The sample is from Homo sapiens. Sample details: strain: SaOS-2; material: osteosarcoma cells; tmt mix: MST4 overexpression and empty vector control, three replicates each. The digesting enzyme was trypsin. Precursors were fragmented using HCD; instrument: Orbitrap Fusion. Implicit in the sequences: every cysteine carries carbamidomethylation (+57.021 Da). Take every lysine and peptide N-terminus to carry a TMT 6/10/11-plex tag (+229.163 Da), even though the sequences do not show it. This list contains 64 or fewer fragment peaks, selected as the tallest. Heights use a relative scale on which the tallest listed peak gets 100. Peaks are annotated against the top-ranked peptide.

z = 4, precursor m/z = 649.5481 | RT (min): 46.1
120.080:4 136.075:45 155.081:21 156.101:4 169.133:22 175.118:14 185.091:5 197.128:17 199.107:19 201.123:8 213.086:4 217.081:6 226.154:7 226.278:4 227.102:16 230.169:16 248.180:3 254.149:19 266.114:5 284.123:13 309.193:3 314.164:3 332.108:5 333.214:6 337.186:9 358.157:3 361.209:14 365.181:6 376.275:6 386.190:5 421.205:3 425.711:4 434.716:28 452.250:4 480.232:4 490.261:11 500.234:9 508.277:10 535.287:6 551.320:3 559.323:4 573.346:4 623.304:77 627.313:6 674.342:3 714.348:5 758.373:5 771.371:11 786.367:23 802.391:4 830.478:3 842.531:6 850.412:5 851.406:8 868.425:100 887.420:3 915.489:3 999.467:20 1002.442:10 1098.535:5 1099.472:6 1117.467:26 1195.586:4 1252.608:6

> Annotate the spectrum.
120.080  imm(F)
136.075  imm(Y)
155.081  int(GP)
169.133  int(PV-CO)
175.118  y1
185.091  int(DP-CO)
197.128  int(PV)
199.107  int(PE-CO)
213.086  int(DP)
217.081  int(TD)
227.102  int(PE)
230.169  tag ion
254.149  int(GPV)
266.114  int(PEG-H2O)
284.123  int(PEG)
314.164  y5++
332.108  int(TDD)
333.214  a1
361.209  b1
386.190  y7++
425.711  y8-H2O++
434.716  y8++
490.261  y4
500.234  y9++
508.277  b2
623.304  b3
627.313  y5
714.348  y6
758.373  a4
771.371  y7
786.367  b4
850.412  y8-H2O
851.406  y8-NH3
868.425  y8
887.420  b5
999.467  y9
1002.442  b6
1098.535  y10
1117.467  b7
1195.586  y11
1252.608  y12

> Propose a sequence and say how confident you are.
MFDYTDDPEGPVMPGSHSVER [99%]

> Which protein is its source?
Nuclear cap-binding protein subunit 1 (NCBP1, Q09161), residues 291 to 311.

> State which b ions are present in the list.
b1, b2, b3, b4, b5, b6 and b7.